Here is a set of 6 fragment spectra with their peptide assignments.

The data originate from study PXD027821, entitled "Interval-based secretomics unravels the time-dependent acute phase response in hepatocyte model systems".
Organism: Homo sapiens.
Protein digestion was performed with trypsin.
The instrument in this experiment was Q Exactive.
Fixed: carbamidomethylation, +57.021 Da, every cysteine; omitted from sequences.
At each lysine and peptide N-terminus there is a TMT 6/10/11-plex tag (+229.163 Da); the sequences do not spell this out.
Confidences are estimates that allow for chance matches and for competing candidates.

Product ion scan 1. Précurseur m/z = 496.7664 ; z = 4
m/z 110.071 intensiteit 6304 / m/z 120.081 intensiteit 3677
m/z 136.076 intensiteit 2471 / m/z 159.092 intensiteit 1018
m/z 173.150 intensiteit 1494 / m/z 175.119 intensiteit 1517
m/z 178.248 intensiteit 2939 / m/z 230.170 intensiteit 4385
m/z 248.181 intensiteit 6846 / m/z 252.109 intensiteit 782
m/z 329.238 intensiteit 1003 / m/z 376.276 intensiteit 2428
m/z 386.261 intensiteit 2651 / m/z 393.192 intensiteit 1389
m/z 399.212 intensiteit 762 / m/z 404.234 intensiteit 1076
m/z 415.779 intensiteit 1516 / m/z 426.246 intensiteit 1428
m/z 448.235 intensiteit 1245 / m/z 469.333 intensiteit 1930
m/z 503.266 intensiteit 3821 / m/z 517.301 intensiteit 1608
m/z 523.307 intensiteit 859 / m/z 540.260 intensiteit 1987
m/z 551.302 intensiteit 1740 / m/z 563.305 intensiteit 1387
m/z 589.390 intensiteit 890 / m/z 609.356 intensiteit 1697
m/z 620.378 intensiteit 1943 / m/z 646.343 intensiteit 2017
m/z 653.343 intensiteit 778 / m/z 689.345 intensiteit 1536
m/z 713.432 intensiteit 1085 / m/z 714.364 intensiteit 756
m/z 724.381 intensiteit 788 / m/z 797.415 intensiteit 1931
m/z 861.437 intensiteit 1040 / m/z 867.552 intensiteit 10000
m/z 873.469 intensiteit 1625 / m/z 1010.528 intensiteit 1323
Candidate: VGMEINHLHALFMSR
Certainty: 99%
PTMs: only the fixed ones
Molecular formula: C85[13C]4H143N24[15N]O22S2
Precursor error: -1.0 ppm
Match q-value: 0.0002
Ion assignments: [(110.07, "immonium H"), (230.17, "cleaved tag"), (120.08, "immonium F"), (386.26, "b2"), (646.34, "b4"), (540.26, "y4"), (873.47, "b6"), (517.30, "b3"), (175.12, "y1"), (393.19, "y3"), (1010.53, "b7"), (861.44, "y7"), (329.24, "b1"), (724.38, "y6"), (653.34, "y5")]

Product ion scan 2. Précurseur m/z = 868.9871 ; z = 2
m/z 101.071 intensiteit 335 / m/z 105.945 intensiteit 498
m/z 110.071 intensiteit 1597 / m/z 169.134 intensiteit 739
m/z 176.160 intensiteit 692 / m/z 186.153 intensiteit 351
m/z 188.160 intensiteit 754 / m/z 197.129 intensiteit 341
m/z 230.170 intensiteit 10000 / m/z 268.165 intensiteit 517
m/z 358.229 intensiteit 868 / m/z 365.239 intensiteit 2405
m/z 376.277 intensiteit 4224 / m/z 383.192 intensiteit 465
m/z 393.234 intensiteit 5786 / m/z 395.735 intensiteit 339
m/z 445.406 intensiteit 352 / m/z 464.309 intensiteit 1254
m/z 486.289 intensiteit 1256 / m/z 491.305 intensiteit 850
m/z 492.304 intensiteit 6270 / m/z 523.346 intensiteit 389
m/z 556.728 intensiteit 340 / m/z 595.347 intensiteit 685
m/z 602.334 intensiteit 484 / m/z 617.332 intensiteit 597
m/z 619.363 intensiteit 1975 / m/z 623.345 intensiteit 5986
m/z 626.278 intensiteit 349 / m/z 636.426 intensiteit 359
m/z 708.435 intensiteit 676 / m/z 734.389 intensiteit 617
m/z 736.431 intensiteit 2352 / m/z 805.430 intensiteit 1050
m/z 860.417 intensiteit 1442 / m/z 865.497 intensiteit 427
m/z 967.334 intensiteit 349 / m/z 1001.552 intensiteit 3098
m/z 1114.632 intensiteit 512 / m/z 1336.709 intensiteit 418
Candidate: QHAGIGHAM(ox)VNK
Certainty: 90%
PTMs: oxidation on M9
Molecular formula: C69[13C]8H127N21[15N]2O20S
Precursor error: +2.2 ppm
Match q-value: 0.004
Ion assignments: [(230.17, "cleaved tag"), (623.35, "b4"), (376.28, "y1"), (1001.55, "b8"), (736.43, "b5"), (110.07, "immonium H"), (358.23, "b1"), (708.44, "a5"), (1114.63, "y8"), (101.07, "immonium Q")]

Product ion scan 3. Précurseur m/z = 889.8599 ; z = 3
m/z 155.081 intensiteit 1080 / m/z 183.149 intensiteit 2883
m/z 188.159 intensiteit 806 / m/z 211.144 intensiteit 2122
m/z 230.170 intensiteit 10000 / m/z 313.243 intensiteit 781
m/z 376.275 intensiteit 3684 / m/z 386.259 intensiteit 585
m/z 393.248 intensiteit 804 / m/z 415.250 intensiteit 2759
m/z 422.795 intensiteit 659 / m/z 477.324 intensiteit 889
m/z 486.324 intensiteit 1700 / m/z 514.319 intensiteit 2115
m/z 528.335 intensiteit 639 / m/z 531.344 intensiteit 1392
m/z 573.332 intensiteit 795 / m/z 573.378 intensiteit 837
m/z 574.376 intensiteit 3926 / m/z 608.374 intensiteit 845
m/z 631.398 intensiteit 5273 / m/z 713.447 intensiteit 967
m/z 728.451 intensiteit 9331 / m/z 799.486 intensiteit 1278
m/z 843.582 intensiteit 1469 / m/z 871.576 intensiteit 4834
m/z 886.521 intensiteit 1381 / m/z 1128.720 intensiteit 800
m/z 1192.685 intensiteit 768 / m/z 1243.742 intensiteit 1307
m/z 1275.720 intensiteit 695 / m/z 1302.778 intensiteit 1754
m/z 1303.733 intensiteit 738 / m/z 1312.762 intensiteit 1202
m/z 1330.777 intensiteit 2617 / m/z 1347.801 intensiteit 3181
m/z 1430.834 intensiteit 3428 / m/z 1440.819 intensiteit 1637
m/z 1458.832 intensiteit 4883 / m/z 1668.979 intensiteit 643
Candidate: GQVKPSTSSQPILSAPGPTK
Certainty: 99%
PTMs: only the fixed ones
Molecular formula: C110[13C]12H206N27[15N]3O35
Precursor error: +0.1 ppm
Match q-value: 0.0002
Ion assignments: [(230.17, "cleaved tag"), (728.45, "y5"), (631.40, "y4"), (1458.83, "b10"), (871.58, "b4"), (574.38, "y3"), (376.28, "y1"), (1430.83, "a10"), (183.15, "internal PI-CO"), (415.25, "b2"), (1330.78, "b9"), (211.14, "internal PI"), (514.32, "b3"), (1302.78, "a9"), (486.32, "a3"), (1440.82, "b10-H2O"), (843.58, "a4"), (886.52, "y7"), (1243.74, "b8"), (799.49, "y6"), (1312.76, "b9-H2O"), (155.08, "internal PG"), (477.32, "y2"), (1668.98, "b12"), (528.34, "b6++")]

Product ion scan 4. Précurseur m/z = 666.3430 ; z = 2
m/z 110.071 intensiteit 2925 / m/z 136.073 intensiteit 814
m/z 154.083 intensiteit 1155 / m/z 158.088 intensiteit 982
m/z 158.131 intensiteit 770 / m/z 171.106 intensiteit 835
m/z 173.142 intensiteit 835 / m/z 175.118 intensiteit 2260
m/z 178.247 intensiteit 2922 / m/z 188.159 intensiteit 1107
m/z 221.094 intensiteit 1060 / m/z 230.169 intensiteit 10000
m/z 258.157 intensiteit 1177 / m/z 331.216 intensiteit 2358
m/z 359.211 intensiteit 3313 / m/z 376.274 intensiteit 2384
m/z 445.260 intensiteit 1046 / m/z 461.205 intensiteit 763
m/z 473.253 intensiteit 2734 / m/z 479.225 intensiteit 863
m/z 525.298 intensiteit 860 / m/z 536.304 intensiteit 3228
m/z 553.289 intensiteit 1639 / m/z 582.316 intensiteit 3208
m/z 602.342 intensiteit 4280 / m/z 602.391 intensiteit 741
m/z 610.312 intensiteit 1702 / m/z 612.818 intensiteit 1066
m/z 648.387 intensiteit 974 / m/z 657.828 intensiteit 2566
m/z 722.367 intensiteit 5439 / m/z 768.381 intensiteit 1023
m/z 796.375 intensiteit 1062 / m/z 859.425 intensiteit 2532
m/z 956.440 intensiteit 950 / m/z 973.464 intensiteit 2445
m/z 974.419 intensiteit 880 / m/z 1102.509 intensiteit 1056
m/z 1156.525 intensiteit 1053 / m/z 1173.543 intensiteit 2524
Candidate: ENHGECK
Certainty: 98%
PTMs: only the fixed ones
Molecular formula: C49[13C]8H92N14[15N]2O18S
Precursor error: +0.7 ppm
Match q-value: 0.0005
Ion assignments: [(230.17, "cleaved tag"), (722.37, "y4"), (359.21, "b1"), (536.30, "y2"), (582.32, "a3"), (110.07, "immonium H"), (473.25, "b2"), (657.83, "precursor-NH3++"), (859.43, "y5"), (973.46, "y6"), (376.27, "y1"), (331.22, "a1"), (610.31, "b3"), (796.38, "b5"), (445.26, "a2"), (768.38, "a5"), (956.44, "y6-NH3")]

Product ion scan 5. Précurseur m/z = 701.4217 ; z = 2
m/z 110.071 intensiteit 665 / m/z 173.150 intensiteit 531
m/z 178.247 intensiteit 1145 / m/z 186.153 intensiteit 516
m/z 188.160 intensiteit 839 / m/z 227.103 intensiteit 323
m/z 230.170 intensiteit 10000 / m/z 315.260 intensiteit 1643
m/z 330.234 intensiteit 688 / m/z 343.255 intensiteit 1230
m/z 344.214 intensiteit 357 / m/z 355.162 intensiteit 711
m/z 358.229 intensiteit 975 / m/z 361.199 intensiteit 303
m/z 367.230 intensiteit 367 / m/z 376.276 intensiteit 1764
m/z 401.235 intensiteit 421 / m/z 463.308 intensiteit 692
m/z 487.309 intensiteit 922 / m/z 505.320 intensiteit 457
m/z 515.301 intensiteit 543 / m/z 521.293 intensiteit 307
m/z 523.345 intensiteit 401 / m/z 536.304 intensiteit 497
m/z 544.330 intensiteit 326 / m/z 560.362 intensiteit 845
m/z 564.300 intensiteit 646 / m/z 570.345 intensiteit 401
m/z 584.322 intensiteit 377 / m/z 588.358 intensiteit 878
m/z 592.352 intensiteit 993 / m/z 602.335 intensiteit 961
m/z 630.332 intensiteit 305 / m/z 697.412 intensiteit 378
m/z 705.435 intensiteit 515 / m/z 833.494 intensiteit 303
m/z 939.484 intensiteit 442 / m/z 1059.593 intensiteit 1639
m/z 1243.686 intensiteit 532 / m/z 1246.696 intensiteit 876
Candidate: LPEQLSEK
Certainty: 99%
PTMs: only the fixed ones
Molecular formula: C57[13C]8H110N12[15N]2O19
Precursor error: +0.5 ppm
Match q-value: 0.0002
Ion assignments: [(230.17, "cleaved tag"), (376.28, "y1"), (315.26, "a1"), (1059.59, "y7"), (343.26, "b1"), (592.35, "y3"), (487.31, "y2-H2O"), (355.16, "internal PEQ"), (705.44, "y4"), (505.32, "y2"), (697.41, "b4"), (344.21, "y4-H2O++"), (521.29, "y7-H2O++"), (833.49, "y5")]

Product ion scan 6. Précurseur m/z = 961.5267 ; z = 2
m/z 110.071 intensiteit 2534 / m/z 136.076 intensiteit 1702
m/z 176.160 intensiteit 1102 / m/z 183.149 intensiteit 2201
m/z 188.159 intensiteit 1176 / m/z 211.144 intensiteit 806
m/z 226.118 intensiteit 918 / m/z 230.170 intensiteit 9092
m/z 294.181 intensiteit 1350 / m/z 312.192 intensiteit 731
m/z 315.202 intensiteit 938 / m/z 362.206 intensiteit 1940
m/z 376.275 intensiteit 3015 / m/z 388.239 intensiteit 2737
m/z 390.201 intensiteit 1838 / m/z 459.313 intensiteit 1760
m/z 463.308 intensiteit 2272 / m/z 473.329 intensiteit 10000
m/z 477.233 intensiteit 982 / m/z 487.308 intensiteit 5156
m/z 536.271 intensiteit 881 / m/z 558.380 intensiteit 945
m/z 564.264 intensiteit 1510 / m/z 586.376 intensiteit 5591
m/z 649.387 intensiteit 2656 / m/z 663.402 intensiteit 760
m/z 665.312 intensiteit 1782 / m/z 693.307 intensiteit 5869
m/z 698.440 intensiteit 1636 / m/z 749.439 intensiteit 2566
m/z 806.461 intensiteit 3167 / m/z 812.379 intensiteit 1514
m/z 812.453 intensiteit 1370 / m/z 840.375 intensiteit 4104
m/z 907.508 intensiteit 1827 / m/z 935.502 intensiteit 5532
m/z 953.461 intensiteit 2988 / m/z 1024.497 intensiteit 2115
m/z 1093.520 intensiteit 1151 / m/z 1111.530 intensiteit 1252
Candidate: CSSEFLASLPQPK
Certainty: 99%
PTMs: only the fixed ones
Molecular formula: C80[13C]8H142N18[15N]2O25S
Precursor error: +0.2 ppm
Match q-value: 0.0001
Ion assignments: [(473.33, "y2"), (230.17, "cleaved tag"), (693.31, "b4"), (840.38, "b5"), (376.28, "y1"), (953.46, "b6"), (1024.50, "b7"), (362.21, "a1"), (390.20, "b1"), (665.31, "a4"), (698.44, "y4"), (812.38, "a5"), (564.26, "b3"), (1111.53, "b8"), (1093.52, "b8-H2O"), (477.23, "b2"), (536.27, "a3")]